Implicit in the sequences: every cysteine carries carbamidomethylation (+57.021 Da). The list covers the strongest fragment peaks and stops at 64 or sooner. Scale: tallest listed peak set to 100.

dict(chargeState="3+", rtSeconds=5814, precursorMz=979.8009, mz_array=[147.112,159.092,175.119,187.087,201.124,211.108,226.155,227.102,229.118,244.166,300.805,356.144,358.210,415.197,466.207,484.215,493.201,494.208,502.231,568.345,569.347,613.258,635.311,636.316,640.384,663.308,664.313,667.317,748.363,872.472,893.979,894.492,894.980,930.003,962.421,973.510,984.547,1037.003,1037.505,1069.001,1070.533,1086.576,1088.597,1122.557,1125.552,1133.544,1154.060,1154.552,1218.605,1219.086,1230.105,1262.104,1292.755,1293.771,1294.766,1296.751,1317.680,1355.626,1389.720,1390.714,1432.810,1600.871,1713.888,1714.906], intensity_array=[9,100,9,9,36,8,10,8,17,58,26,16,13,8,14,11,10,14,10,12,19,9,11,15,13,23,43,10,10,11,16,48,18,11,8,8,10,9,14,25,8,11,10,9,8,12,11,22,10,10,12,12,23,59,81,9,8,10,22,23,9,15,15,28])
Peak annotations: y1 = 175.119 | y6 = 748.363 | y9 = 1133.544 | y18++ = 1069.001 | y19++ = 1125.552 | y20++ = 1154.060 | y22++ = 1262.104 | b2 = 229.118 | b3 = 415.197 | b4 = 502.231 | y22-CH4SO++ = 1230.105 | b2-H2O = 211.108 | b4-H2O = 484.215 | b5-H2O = 613.258 | a2 = 201.124 | Imm-W = 159.092 | y20++ isotope = 1154.552
Assignment: EVWSEGLGYADVENRVPCKPETVM(ox)R
Confidence: highly likely
Not ruled out: -
Modified residues: oxidation on M24 | Elemental formula: C126H197N35O42S2 | Calculated mass: 2936.3797 Da | Explained intensity: 27% | Cleavages seen: 9 of 24 | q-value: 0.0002 | Protein: Serine beta-lactamase-like protein LACTB, mitochondrial (Lactb, D3ZFJ6) | Protein's organism: Rattus norvegicus | Order not fixed by the main ion series: E1-V2, G8-V16, P17-K19, P20-M24

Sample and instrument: Sample origin: Rattus norvegicus. Conditions of this sample: strain: Sprague-Dawley; material: liver; treatment: disulfiram; dose: 100 mg/kg body weight; medium: standard diet; time: 12 weeks. Proteolytic enzyme: trypsin. Spectra were recorded on Q Exactive using HCD fragmentation.